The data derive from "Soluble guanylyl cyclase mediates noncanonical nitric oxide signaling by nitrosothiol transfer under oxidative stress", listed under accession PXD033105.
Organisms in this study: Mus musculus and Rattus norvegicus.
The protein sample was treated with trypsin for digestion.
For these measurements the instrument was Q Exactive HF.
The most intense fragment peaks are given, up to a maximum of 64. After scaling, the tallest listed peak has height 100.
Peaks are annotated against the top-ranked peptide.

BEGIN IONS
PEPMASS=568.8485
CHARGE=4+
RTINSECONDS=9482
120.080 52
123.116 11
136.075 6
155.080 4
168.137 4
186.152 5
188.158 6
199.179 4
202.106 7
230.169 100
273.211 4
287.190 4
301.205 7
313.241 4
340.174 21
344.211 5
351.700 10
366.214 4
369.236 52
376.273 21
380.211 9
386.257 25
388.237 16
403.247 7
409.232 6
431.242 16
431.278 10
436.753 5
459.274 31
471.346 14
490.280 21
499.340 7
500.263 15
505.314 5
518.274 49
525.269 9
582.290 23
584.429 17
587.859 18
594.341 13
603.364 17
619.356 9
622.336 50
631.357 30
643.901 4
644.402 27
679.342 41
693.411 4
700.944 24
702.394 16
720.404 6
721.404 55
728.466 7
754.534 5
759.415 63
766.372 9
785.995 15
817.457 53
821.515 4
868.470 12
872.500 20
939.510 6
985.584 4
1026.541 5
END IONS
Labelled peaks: 376.273: y1, 505.314: y2, 619.356: y3, 720.404: y4, 817.457: y5, 409.232: y5^2+, 587.859: y6^2+, 644.402: y7^2+, 700.944: y8^2+, 785.995: y10^2+, 821.515: y11^2+, 287.190: b1, 344.211: b2, 431.242: b3, 518.274: b4, 631.357: b5, 702.394: b6, 759.415: b7, 872.500: b8, 985.584: b9, 728.466: b11^2+, 351.700: y4-H2O^2+, 500.263: b4-H2O, 403.247: a3, 490.280: a4, 603.364: a5, 584.429: LLK[TMT6plex] internal, 230.169: intact tag
First choice: [TMT6plex]-GGSSIAGLLLK[TMT6plex]PTNEK[TMT6plex]
ID confidence: 99%
Formula: C93[13C]12H181N22[15N]3O29; Mass error: -5.3 ppm; Intensity explained: 52%; Bonds covered: 15 of 15; Neutral mass: 2271.365 Da